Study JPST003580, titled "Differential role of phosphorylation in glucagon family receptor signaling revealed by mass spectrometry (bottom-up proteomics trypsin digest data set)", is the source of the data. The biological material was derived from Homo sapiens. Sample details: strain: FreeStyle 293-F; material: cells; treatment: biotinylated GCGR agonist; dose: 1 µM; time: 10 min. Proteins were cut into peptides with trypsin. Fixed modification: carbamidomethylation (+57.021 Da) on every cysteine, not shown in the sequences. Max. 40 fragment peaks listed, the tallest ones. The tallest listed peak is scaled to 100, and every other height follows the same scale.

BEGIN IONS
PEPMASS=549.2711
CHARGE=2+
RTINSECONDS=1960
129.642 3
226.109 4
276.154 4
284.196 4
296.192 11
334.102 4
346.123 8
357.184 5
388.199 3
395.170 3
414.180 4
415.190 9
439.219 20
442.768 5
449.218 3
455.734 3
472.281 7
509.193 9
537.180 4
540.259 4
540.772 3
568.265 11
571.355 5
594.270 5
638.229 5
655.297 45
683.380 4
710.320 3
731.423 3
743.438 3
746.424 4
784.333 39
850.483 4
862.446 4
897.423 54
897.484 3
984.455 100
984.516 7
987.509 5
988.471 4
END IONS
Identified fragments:
  984.46 y8
  897.42 y7
  655.30 y5
  784.33 y6
  439.22 y3
  568.27 y4
  296.19 b3-H2O
  509.19 int. ESEY
  346.12 int. ESE
  540.26 precursor-H2O^2
  276.15 y2
  449.22 y7^2
Ranked matches:
1. ISLESEYEK - 0.99
PTMs: none; Formula: C48H76N10O19; Theoretical neutral mass: 1096.5288 Da; Error: -1.1 ppm; Bond coverage: 7 of 8; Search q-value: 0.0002; Order not shown by the fragments: E8-K9